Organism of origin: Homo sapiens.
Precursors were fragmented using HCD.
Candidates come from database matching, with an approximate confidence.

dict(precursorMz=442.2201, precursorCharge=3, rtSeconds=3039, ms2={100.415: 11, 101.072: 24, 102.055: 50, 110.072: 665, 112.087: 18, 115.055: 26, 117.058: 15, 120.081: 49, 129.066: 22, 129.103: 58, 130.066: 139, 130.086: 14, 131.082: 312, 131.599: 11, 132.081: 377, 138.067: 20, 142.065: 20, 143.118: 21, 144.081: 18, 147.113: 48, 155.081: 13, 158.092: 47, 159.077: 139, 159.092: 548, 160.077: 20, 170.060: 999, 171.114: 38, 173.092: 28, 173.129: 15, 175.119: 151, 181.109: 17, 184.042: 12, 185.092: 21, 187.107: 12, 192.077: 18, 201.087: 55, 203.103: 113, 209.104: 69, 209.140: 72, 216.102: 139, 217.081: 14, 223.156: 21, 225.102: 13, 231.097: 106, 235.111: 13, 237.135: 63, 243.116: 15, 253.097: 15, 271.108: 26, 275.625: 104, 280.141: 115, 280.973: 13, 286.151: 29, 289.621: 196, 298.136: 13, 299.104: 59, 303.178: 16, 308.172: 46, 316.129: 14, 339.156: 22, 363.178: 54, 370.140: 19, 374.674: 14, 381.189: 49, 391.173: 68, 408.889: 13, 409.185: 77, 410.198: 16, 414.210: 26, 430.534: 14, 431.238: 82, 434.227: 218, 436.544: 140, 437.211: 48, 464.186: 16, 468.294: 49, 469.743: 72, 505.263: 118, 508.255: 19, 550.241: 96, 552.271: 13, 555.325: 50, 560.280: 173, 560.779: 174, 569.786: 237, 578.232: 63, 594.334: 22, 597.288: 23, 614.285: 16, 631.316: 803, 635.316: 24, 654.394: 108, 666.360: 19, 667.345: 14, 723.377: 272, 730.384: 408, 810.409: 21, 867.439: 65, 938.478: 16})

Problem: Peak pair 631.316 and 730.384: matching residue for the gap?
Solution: Observed difference: 99.068. Matching residue: valine (V). Residue mass: 99.068.

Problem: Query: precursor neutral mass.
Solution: Multiplying (m/z − 1.00728) by 3 gives a neutral mass of 1323.638 Da.

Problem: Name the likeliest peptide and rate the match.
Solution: WEAAHVAEQQR (99%)

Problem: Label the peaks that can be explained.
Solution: {"101.072": "imm Q", "102.055": "imm E", "110.072": "imm H", "112.087": "imm R-NH3", "143.118": "internal VA-CO", "158.092": "y1-NH3", "159.092": "imm W", "171.114": "internal VA", "173.092": "internal EA-CO", "175.119": "y1", "181.109": "internal AH-CO", "201.087": "internal EA", "209.104": "internal AH", "209.140": "internal HV-CO", "237.135": "internal HV", "280.141": "internal AAH", "286.151": "y2-NH3", "298.136": "b5 2+", "303.178": "y2", "308.172": "internal AHV", "316.129": "b2", "409.185": "internal EAAH", "414.210": "y3-NH3", "431.238": "y3", "434.227": "y7 2+", "436.544": "parent-NH3 3+", "437.211": "internal HVAE", "469.743": "y8 2+", "505.263": "y9 2+", "560.280": "y4", "560.779": "y10-H2O 2+", "569.786": "y10 2+", "614.285": "y5-NH3", "631.316": "y5", "730.384": "y6", "867.439": "y7", "938.478": "y8"}